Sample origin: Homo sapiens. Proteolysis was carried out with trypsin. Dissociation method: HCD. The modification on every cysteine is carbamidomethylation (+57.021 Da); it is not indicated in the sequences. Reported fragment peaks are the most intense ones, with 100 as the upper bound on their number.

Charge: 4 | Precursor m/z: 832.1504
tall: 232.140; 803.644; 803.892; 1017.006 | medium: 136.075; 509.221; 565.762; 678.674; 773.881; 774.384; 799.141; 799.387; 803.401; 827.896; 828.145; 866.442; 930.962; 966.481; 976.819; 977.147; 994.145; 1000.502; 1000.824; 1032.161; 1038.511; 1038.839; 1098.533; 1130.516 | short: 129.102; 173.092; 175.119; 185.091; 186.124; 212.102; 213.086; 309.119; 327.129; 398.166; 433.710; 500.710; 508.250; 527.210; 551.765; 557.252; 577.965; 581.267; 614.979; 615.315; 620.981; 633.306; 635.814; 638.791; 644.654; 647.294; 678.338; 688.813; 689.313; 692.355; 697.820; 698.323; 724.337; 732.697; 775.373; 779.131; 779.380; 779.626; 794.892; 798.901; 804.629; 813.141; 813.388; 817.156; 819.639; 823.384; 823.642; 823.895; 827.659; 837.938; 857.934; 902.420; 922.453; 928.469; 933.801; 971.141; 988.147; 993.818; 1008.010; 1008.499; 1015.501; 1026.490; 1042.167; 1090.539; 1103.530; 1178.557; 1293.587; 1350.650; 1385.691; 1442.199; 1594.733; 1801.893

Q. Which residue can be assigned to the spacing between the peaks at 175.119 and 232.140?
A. Gap of 57.021 observed, consistent with residue mass 57.021 for glycine (G).

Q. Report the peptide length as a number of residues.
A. Residue count: 28.

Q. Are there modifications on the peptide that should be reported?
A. The answer is no.

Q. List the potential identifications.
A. DPNAEGRYNLYTAEGKYIFKERESFDGR
Chance of being right: 0.99

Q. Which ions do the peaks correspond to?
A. {"232.140": "y2", "1017.006": "y17 2+", "828.145": "precursor-NH3 4+ iso1", "827.896": "precursor-NH3 4+", "866.442": "y14 2+", "1038.839": "y26 3+ iso1", "977.147": "y24 3+ iso1", "966.481": "y16 2+", "930.962": "y15 2+", "994.145": "b25 3+ iso1", "774.384": "y12 2+ iso1", "773.881": "y12 2+", "565.762": "b10 2+", "136.075": "Imm-Y", "1130.516": "b10", "678.674": "y17 3+ iso1", "1000.502": "y25 3+", "1032.161": "b26 3+", "1038.511": "y26 3+", "509.221": "b9 2+", "976.819": "y24 3+", "1098.533": "y18 2+", "185.091": "a2", "933.801": "y23 3+", "678.338": "y17 3+", "577.965": "y14 3+", "993.818": "b25 3+", "398.166": "b4", "779.380": "y26 4+ iso1", "827.659": "precursor-H2O 4+", "327.129": "b3", "689.313": "b12-NH3 2+", "644.654": "y16 3+", "692.355": "y11 2+", "213.086": "b2", "1008.499": "y17-NH3 2+", "212.102": "int. PN", "779.626": "y26 4+ iso2", "1293.587": "b11", "688.813": "b12-H2O 2+", "837.938": "y13 2+", "647.294": "b11 2+", "779.131": "y26 4+", "527.210": "b5", "698.323": "b12 2+ iso1", "581.267": "y5", "922.453": "y15-NH3 2+", "732.697": "y18 3+", "186.124": "int. GK", "857.934": "y14-NH3 2+", "1008.010": "y17-H2O 2+", "620.981": "y15 3+", "433.710": "y7 2+", "309.119": "b3-H2O", "724.337": "b13-H2O 2+", "635.814": "y10 2+", "557.252": "b10-NH3 2+", "697.820": "b12 2+", "1594.733": "b14", "638.791": "b11-NH3 2+", "173.092": "int. TA", "175.119": "y1", "500.710": "b9-NH3 2+"}